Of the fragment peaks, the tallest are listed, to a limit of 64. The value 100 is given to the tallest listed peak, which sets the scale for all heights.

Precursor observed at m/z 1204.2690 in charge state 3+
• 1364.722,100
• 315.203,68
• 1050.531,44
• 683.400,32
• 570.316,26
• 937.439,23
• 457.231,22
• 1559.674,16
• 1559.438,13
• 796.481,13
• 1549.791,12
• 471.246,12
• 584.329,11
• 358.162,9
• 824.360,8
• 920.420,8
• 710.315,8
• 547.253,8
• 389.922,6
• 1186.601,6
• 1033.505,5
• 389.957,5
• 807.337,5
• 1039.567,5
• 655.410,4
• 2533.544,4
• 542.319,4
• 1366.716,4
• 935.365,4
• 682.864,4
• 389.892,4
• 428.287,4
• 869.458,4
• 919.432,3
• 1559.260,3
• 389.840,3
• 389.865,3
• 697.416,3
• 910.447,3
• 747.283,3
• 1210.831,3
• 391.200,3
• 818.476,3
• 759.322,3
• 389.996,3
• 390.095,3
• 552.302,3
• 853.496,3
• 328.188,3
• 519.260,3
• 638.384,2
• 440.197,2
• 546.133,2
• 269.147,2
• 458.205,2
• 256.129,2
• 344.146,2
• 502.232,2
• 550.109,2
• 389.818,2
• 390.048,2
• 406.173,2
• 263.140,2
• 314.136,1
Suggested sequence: IVDEILLGEGM(ox)PQMTSMTVGQPGTYQYNLIPAK - 80% or anything else - 20%
Observed mass: 3609.785 Da
Peaks accounted for:
• 1364.722,100 (y12)
• 315.203,68 (y3)
• 1050.531,44 (n/a)
• 683.400,32 (b6)
• 570.316,26 (b5)
• 937.439,23 (n/a)
• 457.231,22 (b4)
• 1559.674,16 (n/a)
• 1559.438,13 (n/a)
• 796.481,13 (b7)
• 1549.791,12 (y14)
• 471.246,12 (int DEIL)
• 584.329,11 (n/a)
• 358.162,9 (int DEI)
• 824.360,8 (n/a)
• 920.420,8 (n/a)
• 710.315,8 (int PGTYQY)
• 547.253,8 (int PGTYQ)
• 389.922,6 (n/a)
• 1186.601,6 (b11)
• 1033.505,5 (n/a)
• 389.957,5 (n/a)
• 807.337,5 (n/a)
• 1039.567,5 (b10)
• 655.410,4 (y6)
• 2533.544,4 (n/a)
• 542.319,4 (a5)
• 1366.716,4 (n/a)
• 935.365,4 (n/a)
• 682.864,4 (y12^2+)
• 389.892,4 (n/a)
• 428.287,4 (y4)
• 869.458,4 (n/a)
• 919.432,3 (n/a)
• 1559.260,3 (n/a)
• 389.840,3 (n/a)
• 389.865,3 (n/a)
• 697.416,3 (n/a)
• 910.447,3 (n/a)
• 747.283,3 (n/a)
• 1210.831,3 (n/a)
• 391.200,3 (int YNL)
• 818.476,3 (y7)
• 759.322,3 (n/a)
• 389.996,3 (n/a)
• 390.095,3 (n/a)
• 552.302,3 (b5-18)
• 853.496,3 (b8)
• 328.188,3 (b3)
• 519.260,3 (int QYNL)
• 638.384,2 (y6-17)
• 440.197,2 (n/a)
• 546.133,2 (n/a)
• 269.147,2 (n/a)
• 458.205,2 (int PQMT)
• 256.129,2 (int PGT)
• 344.146,2 (int VDE)
• 502.232,2 (n/a)
• 550.109,2 (n/a)
• 389.818,2 (n/a)
• 390.048,2 (n/a)
• 406.173,2 (int QYN)
• 263.140,2 (n/a)
• 314.136,1 (n/a)

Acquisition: The sample: organism: Treponema phagedenis; material: cell pellet. enzyme=trypsin. Recorded on Q Exactive.